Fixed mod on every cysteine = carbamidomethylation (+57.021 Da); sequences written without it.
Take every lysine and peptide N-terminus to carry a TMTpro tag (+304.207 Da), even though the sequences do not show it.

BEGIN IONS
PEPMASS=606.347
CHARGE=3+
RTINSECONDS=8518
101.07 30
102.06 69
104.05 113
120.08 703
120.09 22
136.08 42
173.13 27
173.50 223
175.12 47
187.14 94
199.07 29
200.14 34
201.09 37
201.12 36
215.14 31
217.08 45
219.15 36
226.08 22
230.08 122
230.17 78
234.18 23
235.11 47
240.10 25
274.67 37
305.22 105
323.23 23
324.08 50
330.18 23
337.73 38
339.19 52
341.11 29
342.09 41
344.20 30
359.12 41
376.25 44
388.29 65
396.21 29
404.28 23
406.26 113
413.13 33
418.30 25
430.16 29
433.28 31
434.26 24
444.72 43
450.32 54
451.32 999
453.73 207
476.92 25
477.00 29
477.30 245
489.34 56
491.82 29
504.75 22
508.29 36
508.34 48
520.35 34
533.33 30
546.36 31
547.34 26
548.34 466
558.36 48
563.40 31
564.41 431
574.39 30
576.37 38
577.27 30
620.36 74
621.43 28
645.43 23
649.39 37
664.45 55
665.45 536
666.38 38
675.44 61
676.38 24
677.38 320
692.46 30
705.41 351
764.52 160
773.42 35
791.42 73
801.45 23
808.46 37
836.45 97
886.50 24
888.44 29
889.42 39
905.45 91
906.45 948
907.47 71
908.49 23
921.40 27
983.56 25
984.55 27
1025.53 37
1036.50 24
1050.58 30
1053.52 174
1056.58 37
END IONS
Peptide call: TAAENDFVTLK, 99%
Molecular formula: C69[13C]14H135N15[15N]4O25; Matched intensity: 64%; Cleavages seen: 10 of 10; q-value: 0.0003; Protein: Keratin, type II cytoskeletal 2 epidermal (KRT2, P35908); Organism: Homo sapiens; Order not fixed by the main ion series: none
Marked peaks: {"immonium E": 102.06, "immonium F": 120.08, "VT-CO internal": 173.13, "TL-CO internal": 187.14, "AE internal": 201.09, "VT internal": 201.12, "TL internal": 215.14, "ND internal": 230.08, "cleaved tag": 305.22, "END-H2O internal": 341.11, "END internal": 359.12, "b1": 406.26, "AEND internal": 430.16, "y1": 451.32, "b2": 477.30, "a3": 520.35, "b3": 548.34, "y2": 564.41, "a4": 649.39, "y3": 665.45, "b4": 677.38, "y4": 764.52, "b5-H2O": 773.42, "b5": 791.42, "b6-H2O": 888.44, "b6-NH3": 889.42, "b6": 906.45, "a7": 1025.53, "b7-NH3": 1036.50, "b7": 1053.52}

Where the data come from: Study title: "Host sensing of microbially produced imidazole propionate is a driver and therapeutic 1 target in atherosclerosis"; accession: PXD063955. Species: Mus musculus. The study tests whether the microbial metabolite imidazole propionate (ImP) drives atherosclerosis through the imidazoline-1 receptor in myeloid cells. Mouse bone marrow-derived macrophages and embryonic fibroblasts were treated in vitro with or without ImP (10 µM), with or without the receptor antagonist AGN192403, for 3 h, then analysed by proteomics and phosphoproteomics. Peptides were produced with trypsin as the protease. Note that the data were acquired on Orbitrap Fusion with HCD fragmentation.